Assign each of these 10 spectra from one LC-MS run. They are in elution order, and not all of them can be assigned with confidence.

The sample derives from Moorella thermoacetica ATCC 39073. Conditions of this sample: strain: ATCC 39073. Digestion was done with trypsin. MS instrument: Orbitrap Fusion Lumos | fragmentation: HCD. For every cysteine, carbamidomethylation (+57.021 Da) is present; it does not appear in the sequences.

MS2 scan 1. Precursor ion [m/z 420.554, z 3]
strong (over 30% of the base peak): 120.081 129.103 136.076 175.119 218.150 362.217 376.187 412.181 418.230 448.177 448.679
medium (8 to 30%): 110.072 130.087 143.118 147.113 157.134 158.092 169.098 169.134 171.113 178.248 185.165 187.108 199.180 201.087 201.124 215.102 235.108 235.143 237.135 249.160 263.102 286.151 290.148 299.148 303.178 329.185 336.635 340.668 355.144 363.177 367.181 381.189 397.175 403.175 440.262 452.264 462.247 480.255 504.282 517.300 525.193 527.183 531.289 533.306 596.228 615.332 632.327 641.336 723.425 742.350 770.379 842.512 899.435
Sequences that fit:
1) VHGSVFDVAEAK as its M+1 isotope (confidence 0.99)
Share of listed intensity explained: 30%
Fragment annotation:
110.07  H immonium
120.08  F immonium
129.10  y1-H2O
130.09  y1-NH3
147.11  y1
201.12  y2-NH3
218.15  y2
237.14  b2
329.19  y3-H2O
363.18  b4-H2O
381.19  b4
418.23  y4
452.26  a5
462.25  b5-H2O
480.26  b5
517.30  y5
632.33  y6
742.35  b7

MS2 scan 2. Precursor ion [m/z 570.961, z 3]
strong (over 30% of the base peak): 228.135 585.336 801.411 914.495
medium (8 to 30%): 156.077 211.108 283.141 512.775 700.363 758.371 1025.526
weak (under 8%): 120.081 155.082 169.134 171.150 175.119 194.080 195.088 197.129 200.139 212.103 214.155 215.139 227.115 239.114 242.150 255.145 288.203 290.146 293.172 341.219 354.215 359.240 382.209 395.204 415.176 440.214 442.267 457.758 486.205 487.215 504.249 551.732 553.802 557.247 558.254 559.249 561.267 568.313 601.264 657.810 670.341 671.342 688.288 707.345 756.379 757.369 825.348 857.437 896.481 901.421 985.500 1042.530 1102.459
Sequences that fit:
1) VVPVIVNYHEGPDDR as its M+2 isotope (confidence 0.90)
Share of listed intensity explained: 6%
Fragment annotation:
171.15  a2
175.12  y1
290.15  y2
504.25  y13+++
551.73  y9++
559.25  y5
601.26  y10++
657.81  y11++
688.29  y6
707.35  y12++
825.35  y7
1102.46  y9

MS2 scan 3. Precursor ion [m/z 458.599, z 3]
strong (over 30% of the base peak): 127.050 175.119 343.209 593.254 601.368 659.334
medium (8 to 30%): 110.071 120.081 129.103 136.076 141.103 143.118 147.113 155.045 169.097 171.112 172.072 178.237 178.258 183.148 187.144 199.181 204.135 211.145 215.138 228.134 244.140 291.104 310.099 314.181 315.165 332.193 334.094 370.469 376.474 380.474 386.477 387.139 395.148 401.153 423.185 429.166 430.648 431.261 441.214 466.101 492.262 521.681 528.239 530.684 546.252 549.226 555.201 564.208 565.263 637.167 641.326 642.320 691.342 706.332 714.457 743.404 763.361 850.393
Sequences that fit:
1) KNDTSLIGLVQGK as its M+1 isotope (confidence 0.99)
Share of listed intensity explained: 26%
Fragment annotation:
129.10  y1-H2O
147.11  y1
204.14  y2
314.18  y3-H2O
315.17  y3-NH3
332.19  y3
431.26  y4
441.21  b4-H2O
528.24  b5-H2O
546.25  b5
601.37  y6
641.33  b6-H2O
659.33  b6
714.46  y7

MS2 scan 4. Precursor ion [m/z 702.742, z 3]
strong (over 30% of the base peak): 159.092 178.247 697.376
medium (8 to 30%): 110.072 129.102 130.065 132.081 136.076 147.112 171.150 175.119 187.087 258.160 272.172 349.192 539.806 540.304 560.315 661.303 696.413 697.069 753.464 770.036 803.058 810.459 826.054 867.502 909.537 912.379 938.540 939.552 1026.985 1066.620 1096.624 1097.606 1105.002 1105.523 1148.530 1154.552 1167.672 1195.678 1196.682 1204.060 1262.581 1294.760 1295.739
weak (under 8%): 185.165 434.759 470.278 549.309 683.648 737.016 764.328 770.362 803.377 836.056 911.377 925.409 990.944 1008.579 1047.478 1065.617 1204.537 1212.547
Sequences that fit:
1) SSLRPVINATGVVLHTNLGR as its M+2 isotope (confidence 0.99)
Share of listed intensity explained: 35%
Fragment annotation:
110.07  H immonium
175.12  y1
349.19  y6++
539.81  b11-H2O++
540.30  b11-NH3++
560.32  y5
697.38  y6
753.46  b7
810.46  y7
867.50  b8
909.54  y8
938.54  b9
939.55  b9 M+1
1065.62  y10
1066.62  y10 M+1
1096.62  b11
1195.68  b12
1196.68  b12 M+1
1294.76  b13

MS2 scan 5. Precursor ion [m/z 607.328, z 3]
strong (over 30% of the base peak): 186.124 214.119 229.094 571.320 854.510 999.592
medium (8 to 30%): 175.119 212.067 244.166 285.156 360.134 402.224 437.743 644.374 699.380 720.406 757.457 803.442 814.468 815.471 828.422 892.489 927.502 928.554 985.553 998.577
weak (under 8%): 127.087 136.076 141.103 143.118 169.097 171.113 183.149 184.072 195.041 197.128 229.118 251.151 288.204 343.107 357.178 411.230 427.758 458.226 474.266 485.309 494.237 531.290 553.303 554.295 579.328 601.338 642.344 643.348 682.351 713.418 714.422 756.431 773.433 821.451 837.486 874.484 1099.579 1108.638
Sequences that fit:
1) HLEGGILTAVEQPGLER as its M+1 isotope (confidence 0.99)
Share of listed intensity explained: 25%
Fragment annotation:
175.12  y1
251.15  b2
357.18  internal VEQ
402.22  b8-H2O++
411.23  b8++
437.74  b9-H2O++
474.27  y4
494.24  b5
554.30  y5-NH3
571.32  y5
682.35  y6-NH3
699.38  y6
720.41  b7
803.44  b8-H2O
821.45  b8
828.42  y7
874.48  b9-H2O
892.49  b9
1099.58  y10

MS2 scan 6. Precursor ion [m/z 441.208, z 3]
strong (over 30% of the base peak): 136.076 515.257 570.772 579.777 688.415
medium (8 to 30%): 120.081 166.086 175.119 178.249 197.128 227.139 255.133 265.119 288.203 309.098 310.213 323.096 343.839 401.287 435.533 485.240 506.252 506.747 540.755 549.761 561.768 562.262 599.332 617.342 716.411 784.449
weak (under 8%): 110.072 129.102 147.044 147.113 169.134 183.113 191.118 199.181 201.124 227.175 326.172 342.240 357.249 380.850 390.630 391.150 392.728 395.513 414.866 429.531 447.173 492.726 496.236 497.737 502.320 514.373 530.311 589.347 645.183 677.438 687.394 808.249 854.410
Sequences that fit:
1) YEGQEYLIIR and a calcium ion in place of two protons (+37.947 Da), position not fixed by the fragments (confidence 0.90)
From protein: Co-chaperonin GroES (groES, Q2RL14) | Organism: Moorella thermoacetica
Fragment annotation:
136.08  Y immonium
175.12  y1
199.18  internal LI-CO
227.18  internal LI
265.12  a2
288.20  y2
343.84  y8+++
401.29  y3
435.53  p-NH3+++
506.25  y8-H2O++
506.75  y8-NH3++
514.37  y4
515.26  y8++
570.77  y9-H2O++
579.78  y9++
645.18  b5
677.44  y5
808.25  b6

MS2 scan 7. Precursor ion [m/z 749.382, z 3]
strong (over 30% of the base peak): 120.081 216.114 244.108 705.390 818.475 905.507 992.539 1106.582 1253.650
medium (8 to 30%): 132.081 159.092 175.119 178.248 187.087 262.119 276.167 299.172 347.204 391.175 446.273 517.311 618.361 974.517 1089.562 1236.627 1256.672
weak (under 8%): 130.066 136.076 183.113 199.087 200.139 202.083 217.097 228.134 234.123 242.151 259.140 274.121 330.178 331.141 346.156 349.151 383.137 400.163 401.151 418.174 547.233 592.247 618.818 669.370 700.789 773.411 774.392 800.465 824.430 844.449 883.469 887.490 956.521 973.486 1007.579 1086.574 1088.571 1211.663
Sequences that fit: unknown

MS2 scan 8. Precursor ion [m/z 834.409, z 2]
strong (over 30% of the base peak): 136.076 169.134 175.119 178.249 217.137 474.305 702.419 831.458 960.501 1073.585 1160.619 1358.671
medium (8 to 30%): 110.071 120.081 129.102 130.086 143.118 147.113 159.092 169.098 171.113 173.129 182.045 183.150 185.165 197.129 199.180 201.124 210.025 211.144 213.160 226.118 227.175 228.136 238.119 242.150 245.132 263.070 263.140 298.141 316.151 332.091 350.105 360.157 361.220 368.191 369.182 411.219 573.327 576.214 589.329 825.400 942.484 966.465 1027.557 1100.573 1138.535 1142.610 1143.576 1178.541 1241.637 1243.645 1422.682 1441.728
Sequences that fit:
1) LMDM(+15.99)SIEELDLSVR as its M+1 isotope (confidence 0.99)
Share of listed intensity explained: 50%
Fragment annotation:
173.13  internal SI-CO
175.12  y1
201.12  internal SI
217.14  a2
245.13  b2
263.07  internal DM(+15.99)
298.14  internal DLS-H2O
316.15  internal DLS
332.09  internal DM(+15.99)S-H2O
350.11  internal DM(+15.99)S
360.16  b3
361.22  y3
474.31  y4
576.21  b5-H2O
589.33  y5
702.42  y6
825.40  p-NH3++
831.46  y7
942.48  y8-H2O
960.50  y8
1073.59  y9
1142.61  y10-H2O
1160.62  y10
1422.68  y12

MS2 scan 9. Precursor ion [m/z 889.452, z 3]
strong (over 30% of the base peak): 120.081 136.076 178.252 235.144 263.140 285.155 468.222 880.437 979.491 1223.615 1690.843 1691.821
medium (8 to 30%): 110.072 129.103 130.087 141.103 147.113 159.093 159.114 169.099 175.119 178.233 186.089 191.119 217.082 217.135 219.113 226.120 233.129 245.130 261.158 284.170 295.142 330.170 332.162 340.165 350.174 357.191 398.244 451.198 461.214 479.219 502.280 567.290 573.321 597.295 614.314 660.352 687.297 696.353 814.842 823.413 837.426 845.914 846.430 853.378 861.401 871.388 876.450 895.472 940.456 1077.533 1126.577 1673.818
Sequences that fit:
1) YVSEIANVVPAGNQPFVGYSAFAHK as its M+1 isotope (confidence 0.98)
Share of listed intensity explained: 70%
Fragment annotation:
110.07  H immonium
120.08  F immonium
129.10  y1-H2O
130.09  y1-NH3
136.08  Y immonium
141.10  internal PA-CO
147.11  y1
169.10  internal PA
186.09  internal AN
191.12  internal AF-CO
217.08  internal SE
219.11  internal AF
226.12  internal QP
235.14  a2
245.13  b2-H2O
263.14  b2
284.17  y2
285.16  internal ANV
330.17  internal SEI
332.16  b3-H2O
340.17  internal NQP
350.17  b3
398.24  internal IANV
461.21  b4-H2O
468.22  internal PAGNQ
479.22  b4
502.28  y4
573.32  y5
660.35  y6
823.41  y7
837.43  y16-NH3++
845.91  y16++
876.45  b8
880.44  y8
895.47  y17++
979.49  y9
1126.58  y10
1223.62  y11
1673.82  y16-NH3
1690.84  y16

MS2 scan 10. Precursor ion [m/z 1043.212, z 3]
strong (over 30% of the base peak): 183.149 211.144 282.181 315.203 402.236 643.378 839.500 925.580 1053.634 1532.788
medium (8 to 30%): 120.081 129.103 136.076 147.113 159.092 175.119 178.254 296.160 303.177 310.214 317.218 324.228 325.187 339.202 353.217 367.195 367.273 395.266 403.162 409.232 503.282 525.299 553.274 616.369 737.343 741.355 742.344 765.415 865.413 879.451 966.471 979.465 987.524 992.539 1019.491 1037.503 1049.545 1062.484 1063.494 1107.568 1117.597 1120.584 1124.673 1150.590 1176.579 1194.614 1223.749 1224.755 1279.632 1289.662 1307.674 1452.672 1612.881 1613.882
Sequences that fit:
1) SNAVDHLQTAIEN(+0.98)GFAYAVAGAPLVIADGLK as its M+1 isotope (confidence 0.85)
Share of listed intensity explained: 32% | From protein: 4Fe-4S ferredoxin, iron-sulfur binding protein (Moth_1109, Q2RJG6) | Organism: Moorella thermoacetica
Fragment annotation:
120.08  F immonium
129.10  y1-H2O
136.08  Y immonium
147.11  y1
282.18  internal APL
310.21  internal PLV
317.22  y3
339.20  internal GAPL
503.28  y5
616.37  y6
865.41  b8
925.58  y9
966.47  b9
1019.49  b10-H2O
1037.50  b10
1053.63  y11
1124.67  y12
1150.59  b11
1223.75  y13
1224.76  y13 M+1
1279.63  b12